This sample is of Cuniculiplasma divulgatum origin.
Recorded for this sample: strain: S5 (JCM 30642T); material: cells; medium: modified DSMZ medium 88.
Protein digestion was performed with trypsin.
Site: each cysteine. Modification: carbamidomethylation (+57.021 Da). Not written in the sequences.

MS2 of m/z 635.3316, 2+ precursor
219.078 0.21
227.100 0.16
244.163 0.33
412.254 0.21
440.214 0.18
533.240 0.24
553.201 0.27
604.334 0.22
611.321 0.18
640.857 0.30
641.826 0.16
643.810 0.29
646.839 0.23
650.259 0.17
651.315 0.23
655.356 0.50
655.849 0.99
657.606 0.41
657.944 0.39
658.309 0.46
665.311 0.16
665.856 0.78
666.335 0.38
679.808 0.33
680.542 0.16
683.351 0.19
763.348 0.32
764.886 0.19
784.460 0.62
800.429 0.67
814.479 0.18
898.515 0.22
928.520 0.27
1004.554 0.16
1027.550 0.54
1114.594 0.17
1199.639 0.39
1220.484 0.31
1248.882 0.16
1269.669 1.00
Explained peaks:
784.46  y_7
898.52  y_8
1027.55  y_9
1269.67  prec
Proposed sequence: ELENPEIINAK [highly likely, 90%]
Molecular formula: C55H92N14O20
Matched intensity: 18%
From protein: Signal recognition particle 54 kDa protein (srp54, A0A1R4A5H5)
Residues: 384-394
Organism: Cuniculiplasma divulgatum
Observed mass: 1268.649 Da
Order taken from the database: E1-L2, P5-K11